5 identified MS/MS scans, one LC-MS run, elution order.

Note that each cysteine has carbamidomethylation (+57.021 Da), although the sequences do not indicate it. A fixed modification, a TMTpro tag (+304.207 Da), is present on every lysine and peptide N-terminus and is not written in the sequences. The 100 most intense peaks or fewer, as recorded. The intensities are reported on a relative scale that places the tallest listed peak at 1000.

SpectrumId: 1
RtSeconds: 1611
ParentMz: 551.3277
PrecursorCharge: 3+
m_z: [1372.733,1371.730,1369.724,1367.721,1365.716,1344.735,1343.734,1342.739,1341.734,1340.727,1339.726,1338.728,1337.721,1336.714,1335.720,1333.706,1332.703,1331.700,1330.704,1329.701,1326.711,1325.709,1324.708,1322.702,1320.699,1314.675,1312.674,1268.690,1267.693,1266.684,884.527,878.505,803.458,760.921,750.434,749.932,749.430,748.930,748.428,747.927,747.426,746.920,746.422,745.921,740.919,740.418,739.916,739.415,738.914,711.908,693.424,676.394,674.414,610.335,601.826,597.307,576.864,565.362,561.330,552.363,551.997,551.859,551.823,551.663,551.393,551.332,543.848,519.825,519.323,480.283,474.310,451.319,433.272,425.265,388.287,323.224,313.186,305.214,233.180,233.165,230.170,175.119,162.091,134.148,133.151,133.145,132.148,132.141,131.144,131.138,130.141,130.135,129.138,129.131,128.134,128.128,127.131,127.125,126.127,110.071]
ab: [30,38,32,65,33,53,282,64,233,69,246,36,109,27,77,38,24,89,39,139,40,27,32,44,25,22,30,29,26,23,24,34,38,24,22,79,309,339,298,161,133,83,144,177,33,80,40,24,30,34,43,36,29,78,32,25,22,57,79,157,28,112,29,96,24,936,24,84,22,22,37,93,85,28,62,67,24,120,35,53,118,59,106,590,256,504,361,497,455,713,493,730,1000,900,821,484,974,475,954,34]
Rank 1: QQLERQNK
Reliability: 90%
Mass error: -3.0 ppm
Peaks accounted for: {"126.127": "reporter", "127.125": "reporter", "127.131": "reporter", "128.128": "reporter", "128.134": "reporter", "129.131": "reporter", "129.138": "reporter", "130.135": "reporter", "130.141": "reporter", "131.138": "reporter", "131.144": "reporter", "132.141": "reporter", "132.148": "reporter", "133.145": "reporter", "133.151": "reporter", "134.148": "reporter", "305.214": "cleaved tag", "425.265": "y4++", "433.272": "b1", "451.319": "y1", "480.283": "b5++", "551.332": "parent+++", "551.663": "parent+++ isotope", "551.997": "parent+++ 2nd isotope", "561.330": "b2", "565.362": "y2", "674.414": "b3", "676.394": "y3-NH3", "693.424": "y3", "803.458": "b4"}

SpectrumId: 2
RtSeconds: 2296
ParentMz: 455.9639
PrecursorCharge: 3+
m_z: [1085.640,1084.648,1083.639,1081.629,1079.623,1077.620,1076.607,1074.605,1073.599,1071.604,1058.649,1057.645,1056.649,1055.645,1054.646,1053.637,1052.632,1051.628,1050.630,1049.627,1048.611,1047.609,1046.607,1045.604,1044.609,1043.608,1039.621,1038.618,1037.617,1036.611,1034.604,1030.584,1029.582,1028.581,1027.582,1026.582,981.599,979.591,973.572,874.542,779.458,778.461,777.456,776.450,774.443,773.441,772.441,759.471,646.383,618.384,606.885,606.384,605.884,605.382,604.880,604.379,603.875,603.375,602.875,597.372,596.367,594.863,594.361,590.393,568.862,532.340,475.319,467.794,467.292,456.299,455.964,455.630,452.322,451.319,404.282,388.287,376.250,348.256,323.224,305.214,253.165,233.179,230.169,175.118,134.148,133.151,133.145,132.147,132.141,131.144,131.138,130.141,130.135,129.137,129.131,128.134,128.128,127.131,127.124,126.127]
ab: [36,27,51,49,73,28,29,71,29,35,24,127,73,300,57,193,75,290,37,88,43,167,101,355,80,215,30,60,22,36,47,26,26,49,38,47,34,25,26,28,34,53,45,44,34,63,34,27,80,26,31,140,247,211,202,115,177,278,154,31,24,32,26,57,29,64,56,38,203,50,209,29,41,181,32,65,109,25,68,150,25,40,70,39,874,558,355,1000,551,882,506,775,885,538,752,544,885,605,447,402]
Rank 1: AVGNLRK
Reliability: 90%
Mass error: -3.7 ppm
Peaks accounted for: {"126.127": "reporter", "127.124": "reporter", "127.131": "reporter", "128.128": "reporter", "128.134": "reporter", "129.131": "reporter", "129.137": "reporter", "130.135": "reporter", "130.141": "reporter", "131.138": "reporter", "131.144": "reporter", "132.141": "reporter", "132.147": "reporter", "133.145": "reporter", "133.151": "reporter", "134.148": "reporter", "305.214": "cleaved tag", "348.256": "a1", "376.250": "b1", "451.319": "y1", "452.322": "y1 isotope", "455.964": "parent+++", "456.299": "parent+++ isotope", "475.319": "b2", "532.340": "b3", "590.393": "y2-NH3", "618.384": "a4", "646.383": "b4", "759.471": "b5", "874.542": "y5-NH3"}

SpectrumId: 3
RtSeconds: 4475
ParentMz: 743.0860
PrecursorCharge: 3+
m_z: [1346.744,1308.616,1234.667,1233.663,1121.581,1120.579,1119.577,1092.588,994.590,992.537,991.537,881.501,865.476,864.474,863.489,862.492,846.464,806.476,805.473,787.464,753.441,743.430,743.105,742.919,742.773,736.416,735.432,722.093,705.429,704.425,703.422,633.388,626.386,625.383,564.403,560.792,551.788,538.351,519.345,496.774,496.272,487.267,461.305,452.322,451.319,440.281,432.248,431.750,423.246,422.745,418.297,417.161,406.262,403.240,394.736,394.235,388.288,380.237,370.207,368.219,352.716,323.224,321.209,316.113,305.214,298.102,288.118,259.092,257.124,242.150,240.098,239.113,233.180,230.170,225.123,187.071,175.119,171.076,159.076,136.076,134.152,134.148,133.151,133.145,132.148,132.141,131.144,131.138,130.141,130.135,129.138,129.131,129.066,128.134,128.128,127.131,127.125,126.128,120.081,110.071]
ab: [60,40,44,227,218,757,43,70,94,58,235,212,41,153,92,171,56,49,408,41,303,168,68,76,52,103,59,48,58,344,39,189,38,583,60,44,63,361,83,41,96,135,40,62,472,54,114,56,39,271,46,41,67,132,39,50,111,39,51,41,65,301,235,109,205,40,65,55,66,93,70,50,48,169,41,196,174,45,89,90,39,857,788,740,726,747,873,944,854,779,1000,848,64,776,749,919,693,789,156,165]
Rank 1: TLNATGEEIIQQSSK
Reliability: 99%
Mass error: +0.4 ppm
Peaks accounted for: {"126.128": "reporter", "127.125": "reporter", "127.131": "reporter", "128.128": "reporter", "128.134": "reporter", "129.131": "reporter", "129.138": "reporter", "130.135": "reporter", "130.141": "reporter", "131.138": "reporter", "131.144": "reporter", "132.141": "reporter", "132.148": "reporter", "133.145": "reporter", "133.151": "reporter", "134.148": "reporter", "134.152": "reporter", "159.076": "int(TG)", "187.071": "int(GE)", "242.150": "int(IQ)", "257.124": "int(QQ)", "259.092": "int(EE)", "288.118": "int(TGE)", "298.102": "int(GEE-H2O)", "305.214": "cleaved tag", "316.113": "int(GEE)", "368.219": "y4-H2O++", "370.207": "int(IQQ)", "406.262": "b1", "417.161": "int(TGEE)", "432.248": "y5-H2O++", "451.319": "y1", "452.322": "y1 isotope", "519.345": "b2", "538.351": "y2", "625.383": "y3", "626.386": "y3 isotope", "633.388": "b3", "704.425": "b4", "705.429": "b4 isotope", "735.432": "y4-H2O", "736.416": "y4-NH3", "753.441": "y4", "787.464": "b5-H2O", "805.473": "b5", "806.476": "b5 isotope", "862.492": "b6", "863.489": "b6 isotope", "864.474": "y5-NH3", "865.476": "y5-NH3 isotope", "881.501": "y5", "991.537": "b7", "992.537": "b7 isotope", "994.590": "y6", "1092.588": "a8", "1120.579": "b8", "1121.581": "b8 isotope", "1233.663": "b9", "1234.667": "b9 isotope", "1346.744": "b10"}

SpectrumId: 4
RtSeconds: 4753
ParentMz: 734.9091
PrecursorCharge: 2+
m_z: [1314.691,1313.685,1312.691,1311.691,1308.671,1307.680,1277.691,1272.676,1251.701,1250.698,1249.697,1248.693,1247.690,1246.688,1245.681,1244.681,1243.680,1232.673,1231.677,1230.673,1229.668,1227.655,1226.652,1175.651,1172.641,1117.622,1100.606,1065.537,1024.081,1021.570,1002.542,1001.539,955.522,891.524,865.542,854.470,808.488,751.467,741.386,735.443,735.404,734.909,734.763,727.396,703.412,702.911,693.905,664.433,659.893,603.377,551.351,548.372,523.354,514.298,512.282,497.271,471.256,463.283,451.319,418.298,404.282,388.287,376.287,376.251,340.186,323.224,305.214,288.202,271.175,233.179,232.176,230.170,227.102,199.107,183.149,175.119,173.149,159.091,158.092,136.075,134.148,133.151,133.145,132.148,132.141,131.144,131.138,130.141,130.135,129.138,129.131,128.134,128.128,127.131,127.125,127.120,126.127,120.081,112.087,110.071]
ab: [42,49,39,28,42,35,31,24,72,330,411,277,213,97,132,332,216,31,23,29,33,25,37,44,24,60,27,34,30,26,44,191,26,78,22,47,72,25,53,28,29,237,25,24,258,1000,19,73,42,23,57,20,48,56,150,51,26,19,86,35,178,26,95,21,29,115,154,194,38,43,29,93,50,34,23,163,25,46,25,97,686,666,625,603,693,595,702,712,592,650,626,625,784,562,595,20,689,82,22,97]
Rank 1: VFLSGM(ox)PELR
Reliability: 99%
Mass error: -3.0 ppm
Peaks accounted for: {"112.087": "immonium R-NH3", "120.081": "immonium F", "126.127": "reporter", "127.120": "reporter", "127.125": "reporter", "127.131": "reporter", "128.128": "reporter", "128.134": "reporter", "129.131": "reporter", "129.138": "reporter", "130.135": "reporter", "130.141": "reporter", "131.138": "reporter", "131.144": "reporter", "132.141": "reporter", "132.148": "reporter", "133.145": "reporter", "133.151": "reporter", "134.148": "reporter", "158.092": "y1-NH3", "175.119": "y1", "271.175": "y2-NH3", "288.202": "y2", "305.214": "cleaved tag", "376.287": "a1", "404.282": "b1", "497.271": "y4-NH3", "514.298": "y4", "523.354": "a2", "551.351": "b2", "664.433": "b3", "702.911": "parent-CH4SO++", "703.412": "parent-CH4SO++ isotope", "734.909": "parent++", "741.386": "y7-CH4SO", "751.467": "b4", "808.488": "b5", "854.470": "y8-CH4SO", "891.524": "b6-CH4SO", "955.522": "b6", "1001.539": "y9-CH4SO", "1002.542": "y9-CH4SO isotope", "1065.537": "y9", "1117.622": "b8-CH4SO"}

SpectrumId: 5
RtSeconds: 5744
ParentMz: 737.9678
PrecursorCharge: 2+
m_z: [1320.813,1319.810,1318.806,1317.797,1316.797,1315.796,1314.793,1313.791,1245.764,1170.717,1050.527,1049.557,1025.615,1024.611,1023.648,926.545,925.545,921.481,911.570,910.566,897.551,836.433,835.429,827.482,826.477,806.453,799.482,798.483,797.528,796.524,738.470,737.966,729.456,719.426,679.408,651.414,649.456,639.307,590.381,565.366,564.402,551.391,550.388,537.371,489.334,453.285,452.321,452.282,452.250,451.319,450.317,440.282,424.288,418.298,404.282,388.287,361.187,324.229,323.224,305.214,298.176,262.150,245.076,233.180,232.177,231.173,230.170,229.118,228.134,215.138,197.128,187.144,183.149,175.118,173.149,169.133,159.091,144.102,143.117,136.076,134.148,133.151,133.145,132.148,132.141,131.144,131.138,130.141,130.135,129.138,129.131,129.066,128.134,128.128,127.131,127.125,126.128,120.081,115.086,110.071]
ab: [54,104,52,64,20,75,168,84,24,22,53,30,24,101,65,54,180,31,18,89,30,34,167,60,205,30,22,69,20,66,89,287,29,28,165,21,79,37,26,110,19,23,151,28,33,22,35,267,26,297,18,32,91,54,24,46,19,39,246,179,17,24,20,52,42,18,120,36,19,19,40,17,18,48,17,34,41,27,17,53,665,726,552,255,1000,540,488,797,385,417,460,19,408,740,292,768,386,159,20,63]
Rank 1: FINFVVK
Reliability: 99%
Mass error: +0.4 ppm
Peaks accounted for: {"120.081": "immonium F", "126.128": "reporter", "127.125": "reporter", "127.131": "reporter", "128.128": "reporter", "128.134": "reporter", "129.131": "reporter", "129.138": "reporter", "130.135": "reporter", "130.141": "reporter", "131.138": "reporter", "131.144": "reporter", "132.141": "reporter", "132.148": "reporter", "133.145": "reporter", "133.151": "reporter", "134.148": "reporter", "228.134": "int(IN)", "305.214": "cleaved tag", "361.187": "int(NFV)", "424.288": "a1", "451.319": "y1", "452.282": "b1", "452.321": "y1 isotope", "453.285": "b1 isotope", "537.371": "a2", "550.388": "y2", "551.391": "y2 isotope", "565.366": "b2", "649.456": "y3", "651.414": "a3", "679.408": "b3", "729.456": "parent-NH3++", "737.966": "parent++", "738.470": "parent++ isotope", "796.524": "y4", "797.528": "y4 isotope", "798.483": "a4", "799.482": "a4 isotope", "826.477": "b4", "827.482": "b4 isotope", "897.551": "a5", "910.566": "y5", "911.570": "y5 isotope", "925.545": "b5", "926.545": "b5 isotope", "1023.648": "y6", "1024.611": "b6", "1025.615": "b6 isotope"}

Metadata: The sample originates from Homo sapiens. Proteolytic enzyme: trypsin. MS/MS on Orbitrap Exploris 480, fragmentation by HCD.